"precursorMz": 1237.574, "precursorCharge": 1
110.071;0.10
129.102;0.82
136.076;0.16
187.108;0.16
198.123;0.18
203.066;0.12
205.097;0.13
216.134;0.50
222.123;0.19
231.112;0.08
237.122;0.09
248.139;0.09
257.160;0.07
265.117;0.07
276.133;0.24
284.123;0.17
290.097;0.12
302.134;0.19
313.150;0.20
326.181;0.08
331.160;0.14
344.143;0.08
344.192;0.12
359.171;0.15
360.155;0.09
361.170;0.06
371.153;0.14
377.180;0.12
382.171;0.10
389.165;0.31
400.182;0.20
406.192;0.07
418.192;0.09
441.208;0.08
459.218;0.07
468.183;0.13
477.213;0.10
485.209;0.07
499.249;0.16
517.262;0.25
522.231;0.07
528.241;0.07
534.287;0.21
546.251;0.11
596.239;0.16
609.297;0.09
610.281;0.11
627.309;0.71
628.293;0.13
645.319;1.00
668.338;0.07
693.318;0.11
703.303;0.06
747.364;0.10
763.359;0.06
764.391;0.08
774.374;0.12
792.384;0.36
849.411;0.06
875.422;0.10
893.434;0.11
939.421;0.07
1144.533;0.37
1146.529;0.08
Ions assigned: 849.41 (y_6+), 187.11 (b_2+), 302.13 (b_3+), 389.17 (b_4+), 517.26 (b_5+), 645.32 (b_6+), 792.38 (b_7+), 893.43 (b_8+), 703.30 (y_5-H2O+), 499.25 (b_5-H2O+), 627.31 (b_6-H2O+), 628.29 (b_6-NH3+), 774.37 (b_7-H2O+), 875.42 (b_8-H2O+), 361.17 (a_4+), 764.39 (a_7+), 290.10 (int SDS), 313.15 (int DSK-H2O), 326.18 (int SKQ-H2O), 331.16 (int DSK), 344.19 (int SKQ), 359.17 (int QFT-H2O), 377.18 (int QFT), 418.19 (int SDSK), 459.22 (int DSKQ), 136.08 (imm. Y)
Call: VSDSKQFTYY (prob. 0.99)
Share of listed intensity explained: 48% | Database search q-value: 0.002 | Source protein: Nuclear factor NF-kappa-B p100 subunit (NFKB2, Q00653) | Location: 317-326 | Species: Homo sapiens | Order not fixed by the main ion series: V1-S2

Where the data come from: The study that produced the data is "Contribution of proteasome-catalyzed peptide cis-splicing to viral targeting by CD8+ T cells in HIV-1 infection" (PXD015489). The sample was obtained from Homo sapiens. Sample details: strain: C8166; material: T cell line cells; treatment: uninfected; extract: HLA class I-bound peptides (W6/32 immunoprecipitation). The samples were not digested with a protease. What were the spectra measured on? Orbitrap Fusion Lumos.